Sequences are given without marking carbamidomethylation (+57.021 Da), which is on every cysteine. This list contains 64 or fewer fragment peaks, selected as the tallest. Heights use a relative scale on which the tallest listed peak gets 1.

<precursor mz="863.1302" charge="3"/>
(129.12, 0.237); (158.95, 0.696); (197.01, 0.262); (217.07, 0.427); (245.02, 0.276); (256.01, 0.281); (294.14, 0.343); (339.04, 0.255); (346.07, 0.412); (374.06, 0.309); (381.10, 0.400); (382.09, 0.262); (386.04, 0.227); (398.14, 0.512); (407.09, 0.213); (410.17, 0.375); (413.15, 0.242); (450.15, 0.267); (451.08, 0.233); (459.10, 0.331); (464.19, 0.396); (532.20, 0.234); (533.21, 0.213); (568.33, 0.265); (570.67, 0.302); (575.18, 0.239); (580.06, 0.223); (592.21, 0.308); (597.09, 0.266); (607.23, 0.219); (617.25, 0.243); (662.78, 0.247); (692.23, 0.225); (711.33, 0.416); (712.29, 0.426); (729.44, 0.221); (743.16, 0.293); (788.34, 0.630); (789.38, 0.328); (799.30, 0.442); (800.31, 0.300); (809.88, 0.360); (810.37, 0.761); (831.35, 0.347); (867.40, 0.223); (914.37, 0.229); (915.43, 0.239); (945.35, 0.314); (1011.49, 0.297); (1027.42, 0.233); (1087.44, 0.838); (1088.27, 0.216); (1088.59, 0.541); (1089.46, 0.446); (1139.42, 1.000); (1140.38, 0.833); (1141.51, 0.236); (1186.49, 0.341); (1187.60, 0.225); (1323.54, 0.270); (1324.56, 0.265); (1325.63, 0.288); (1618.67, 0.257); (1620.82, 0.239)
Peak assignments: {"294.14": "y2", "407.09": "y3", "464.19": "y4", "592.21": "y5", "346.07": "y6++", "788.34": "y7", "1087.44": "y10", "1186.49": "y11", "1323.54": "y12", "662.78": "y12++", "712.29": "y13++", "1618.67": "y15", "810.37": "y15++", "398.14": "b3", "743.16": "b6", "129.12": "y1-H2O", "575.18": "y5-NH3", "381.10": "b3-NH3", "597.09": "b5-NH3", "692.23": "b12-H2O++", "158.95": "imm(W)", "789.38": "y7 13C", "1088.27": "y10 13C", "1187.60": "y11 13C", "1324.56": "y12 13C"}
Match: NPWTDEILPVVHVANNPVQGLFK (confidence 99%)
Precursor error: +3.6 ppm | Share of listed intensity explained: 42% | Bonds covered: 13 of 22 | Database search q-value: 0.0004 | Protein match: DUF1838 domain-containing protein (Tery_1992, Q113T1) | Residues: 89-111 | Species: Trichodesmium erythraeum | Measured neutral mass: 2586.369 Da

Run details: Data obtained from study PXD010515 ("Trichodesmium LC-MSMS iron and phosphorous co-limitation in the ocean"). Taxonomy: Trichodesmium erythraeum IMS101. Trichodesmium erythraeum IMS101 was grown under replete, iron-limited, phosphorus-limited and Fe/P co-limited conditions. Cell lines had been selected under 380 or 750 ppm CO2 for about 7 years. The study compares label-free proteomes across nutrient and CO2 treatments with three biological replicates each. Sample details: strain: IMS101. Digested with trypsin. The mass spectrometer was Orbitrap Fusion. Expect fragment mass errors of up to 0.5 m/z.